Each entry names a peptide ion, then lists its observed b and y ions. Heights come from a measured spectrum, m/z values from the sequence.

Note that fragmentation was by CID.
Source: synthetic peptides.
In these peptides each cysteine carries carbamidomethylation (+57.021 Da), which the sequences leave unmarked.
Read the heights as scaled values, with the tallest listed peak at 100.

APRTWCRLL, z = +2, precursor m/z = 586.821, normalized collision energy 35
169.097   1.14% b2
245.186   20.40% y2
281.163   1.79% y4²⁺
325.198   7.86% b3
374.202   8.47% y5²⁺
386.682   4.78% b6²⁺
401.287   7.46% y3
426.246   6.40% b4
464.732   84.91% b7²⁺
502.777   35.74% y7²⁺
521.274   100.00% b8²⁺
551.303   22.77% y8²⁺
561.318   10.08% y4
612.325   13.73% b5
747.397   13.31% y5
772.356   6.60% b6
848.445   32.84% y6
928.457   9.94% b7
1004.546   0.44% y7
1041.541   5.05% b8

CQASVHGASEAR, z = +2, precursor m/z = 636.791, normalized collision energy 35
246.156   14.94% y2
289.096   20.75% b2
295.648   10.75% y6²⁺
342.150   9.49% b6²⁺
360.134   54.39% b3
462.231   26.03% y4
492.746   6.32% y10²⁺
514.217   9.50% b10²⁺
549.735   24.87% b11²⁺
556.776   29.44% y11²⁺
590.289   97.12% y6
683.293   31.98% b6
727.348   100.00% y7
811.352   30.30% b8
826.417   29.42% y8
913.449   34.13% y9
984.486   69.58% y10
1027.426   15.27% b10

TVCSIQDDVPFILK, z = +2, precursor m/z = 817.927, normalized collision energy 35
260.197   6.05% y2
361.154   5.79% b3
373.281   3.03% y3
416.252   0.03% y7²⁺
448.186   2.30% b4
473.766   0.15% y8²⁺
520.349   2.37% y4
537.795   0.47% y9²⁺
561.270   4.70% b5
594.337   1.22% y10²⁺
617.402   92.87% y5
689.329   4.95% b6
716.471   9.45% y6
717.869   100.00% y12²⁺
767.403   1.15% y13²⁺
804.356   4.50% b7
831.497   11.54% y7
919.383   5.44% b8
946.524   29.47% y8
1018.451   27.37% b9
1074.583   63.33% y9
1115.504   0.82% b10
1187.667   10.71% y10
1262.572   3.92% b11
1274.699   19.29% y11
1375.656   16.14% b12
1434.730   6.02% y12
1488.740   7.31% b13
1533.798   0.04% y13

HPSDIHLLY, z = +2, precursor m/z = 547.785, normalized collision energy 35
182.081   4.82% y1
219.093   0.22% b4²⁺
235.119   15.88% b2
273.158   0.30% y4²⁺
275.635   0.31% b5²⁺
295.165   13.39% y2
322.151   0.40% b3
344.164   37.79% b6²⁺
387.213   4.44% y6²⁺
400.706   100.00% b7²⁺
408.249   2.52% y3
437.178   9.47% b4
457.248   76.61% b8²⁺
479.256   21.75% y8²⁺
550.262   1.01% b5
658.392   9.16% y5
687.321   13.09% b6
773.419   0.91% y6
800.405   17.70% b7
860.451   9.20% y7
913.489   3.10% b8
957.504   11.91% y8

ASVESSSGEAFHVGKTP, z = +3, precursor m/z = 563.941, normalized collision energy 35
159.076   0.21% b2
173.110   0.07% y3²⁺
217.118   1.44% y2
251.155   0.04% y5²⁺
258.145   2.17% b3
319.685   0.79% y6²⁺
345.213   0.53% y3
387.187   9.70% b4
393.219   0.93% y7²⁺
402.235   1.48% y4
428.737   3.23% y8²⁺
474.219   3.25% b5
493.259   2.76% y9²⁺
501.303   1.41% y5
521.769   10.72% y10²⁺
595.260   4.83% b12²⁺
608.801   19.17% y12²⁺
638.362   0.90% y6
644.794   1.98% b13²⁺
648.284   1.73% b7
652.318   47.05% y13²⁺
673.305   0.19% b14²⁺
705.305   0.68% b8
716.839   100.00% y14²⁺
737.352   2.13% b15²⁺
766.373   22.25% y15²⁺
785.430   0.39% y7
787.876   12.30% b16²⁺
809.889   4.65% y16²⁺
834.348   1.05% b9
856.468   0.31% y8
905.385   0.36% b10
985.510   0.08% y9
1042.532   0.11% y10
1052.453   0.21% b11
1129.564   0.08% y11
1189.512   0.09% b12
1216.596   0.68% y12
1288.580   0.08% b13
1303.628   0.03% y13

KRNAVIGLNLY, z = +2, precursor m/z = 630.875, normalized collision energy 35
182.081   0.71% y1
285.180   11.20% b5²⁺
285.203   11.20% b2
295.165   4.83% y2
370.232   9.34% b7²⁺
399.246   4.49% b3
409.208   3.92% y3
426.774   6.66% b8²⁺
470.283   4.19% b4
483.796   53.32% b9²⁺
540.338   100.00% b10²⁺
569.352   27.71% b5
579.314   2.67% y5
682.436   48.90% b6
692.398   10.93% y6
739.457   8.28% b7
791.466   1.27% y7
852.541   27.51% b8
862.503   0.99% y8
966.584   16.64% b9
976.546   0.69% y9
1079.668   1.67% b10
1132.647   3.76% y10

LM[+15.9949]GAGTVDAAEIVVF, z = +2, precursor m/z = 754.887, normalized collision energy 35
261.127   0.73% b2
265.155   27.47% y2
318.148   0.54% b3
364.223   8.28% y3
389.185   2.04% b4
446.207   1.55% b5
477.307   7.83% y4
547.254   2.97% b6
606.350   19.32% y5
646.323   8.03% b7
677.387   6.33% y6
748.424   2.17% y7
761.350   1.37% b8
832.387   6.59% b9
863.451   6.98% y8
903.424   19.67% b10
962.519   2.62% y9
1032.467   25.56% b11
1063.567   1.12% y10
1120.589   1.85% y11
1145.551   39.64% b12
1191.626   0.15% y12
1244.619   100.00% b13
1248.647   0.76% y13
1343.688   2.21% b14
1395.682   0.43% y14

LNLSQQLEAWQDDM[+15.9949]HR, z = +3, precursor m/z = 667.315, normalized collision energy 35
228.134   12.71% b2
230.110   0.38% y3²⁺
287.624   0.40% y4²⁺
312.178   0.50% y2
341.218   5.33% b3
345.137   0.45% y5²⁺
409.167   0.77% y6²⁺
428.250   1.01% b4
459.213   0.68% y3
502.206   1.59% y7²⁺
537.725   5.80% y8²⁺
556.309   1.07% b5
574.240   1.14% y4
602.246   6.79% y9²⁺
658.788   6.16% y10²⁺
684.367   0.85% b6
689.267   2.46% y5
722.817   13.59% y11²⁺
786.847   27.10% y12²⁺
797.452   0.72% b7
817.326   1.94% y6
830.363   84.81% y13²⁺
886.905   100.00% y14²⁺
913.412   0.19% b15²⁺
926.494   2.66% b8
943.926   16.47% y15²⁺
997.531   0.69% b9
1003.405   0.92% y7
1074.442   0.89% y8
1183.611   0.15% b10
1203.485   0.32% y9
1311.669   0.02% b11
1316.569   0.14% y10
1426.696   0.16% b12
1444.627   0.04% y11
1541.723   0.02% b13

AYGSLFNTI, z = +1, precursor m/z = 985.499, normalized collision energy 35
292.129   1.22% b3
347.193   2.38% y3
379.161   1.43% b4
492.245   16.94% b5
494.261   17.16% y4
607.345   10.41% y5
639.314   49.02% b6
694.377   7.14% y6
751.398   34.03% y7
753.357   50.49% b7
854.404   100.00% b8
914.462   5.71% y8

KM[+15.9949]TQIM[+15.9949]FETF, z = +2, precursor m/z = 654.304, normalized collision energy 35
267.134   44.31% y2
276.138   3.56% b2
377.185   3.45% b3
383.185   0.43% b6²⁺
396.177   5.19% y3
456.720   1.36% b7²⁺
505.244   9.55% b4
521.241   11.77% b8²⁺
543.245   14.61% y4
571.765   100.00% b9²⁺
618.328   34.52% b5
690.280   21.37% y5
765.363   32.93% b6
803.364   8.84% y6
912.432   20.51% b7
931.423   1.91% y7
1032.471   3.59% y8
1041.474   72.27% b8
1142.522   7.64% b9
1179.506   0.29% y9

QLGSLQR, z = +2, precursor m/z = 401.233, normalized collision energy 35
175.119   45.68% y1
242.150   31.57% b2
280.661   32.64% y5²⁺
299.171   1.50% b3
303.178   100.00% y2
337.203   2.92% y6²⁺
386.203   3.00% b4
416.262   91.55% y3
499.287   4.10% b5
503.294   14.22% y4
560.315   86.82% y5
627.346   2.27% b6
673.399   1.31% y6

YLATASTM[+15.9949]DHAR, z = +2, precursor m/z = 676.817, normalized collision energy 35
246.156   1.69% y2
277.155   6.68% b2
348.192   2.69% b3
383.215   5.99% y3
417.182   0.76% y7²⁺
449.239   1.80% b4
452.701   1.81% y8²⁺
498.242   3.51% y4
503.225   6.09% y9²⁺
520.277   5.57% b5
554.242   0.15% b10²⁺
595.285   3.38% y11²⁺
607.309   0.74% b6
645.277   100.00% y5
708.356   0.33% b7
746.325   3.03% y6
833.357   12.18% y7
855.392   0.89% b8
904.394   6.63% y8
970.419   1.10% b9
1005.442   4.11% y9
1076.479   2.95% y10
1107.478   0.50% b10
1178.515   0.43% b11
1189.563   0.19% y11

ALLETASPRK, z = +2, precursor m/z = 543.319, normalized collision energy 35
185.128   12.29% b2
279.672   0.20% y5²⁺
298.213   12.19% b3
303.214   0.73% y2
330.195   5.98% y6²⁺
394.717   12.70% y7²⁺
400.267   20.18% y3
427.255   8.56% b4
451.259   100.00% y8²⁺
470.267   2.22% b9²⁺
487.299   42.33% y4
507.801   14.11% y9²⁺
528.303   8.62% b5
558.336   39.01% y5
599.340   4.41% b6
659.383   76.07% y6
686.372   1.78% b7
783.425   0.25% b8
788.426   52.78% y7
901.510   23.17% y8
939.526   5.61% b9
1014.594   0.06% y9

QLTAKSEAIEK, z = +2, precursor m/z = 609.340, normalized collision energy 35
242.150   15.05% b2
276.155   21.88% y2
315.184   0.27% b6²⁺
343.198   5.57% b3
389.239   6.14% y3
402.727   4.96% y7²⁺
414.235   5.22% b4
415.224   2.49% b8²⁺
438.245   4.08% y8²⁺
460.277   39.87% y4
471.766   3.80% b9²⁺
488.769   56.25% y9²⁺
536.288   15.28% b10²⁺
542.330   7.40% b5
545.311   24.44% y10²⁺
589.319   15.09% y5
676.351   65.53% y6
758.404   12.99% b7
804.446   36.94% y7
829.441   3.42% b8
875.483   42.41% y8
942.525   15.39% b9
976.531   100.00% y9
1071.568   28.54% b10
1089.615   4.45% y10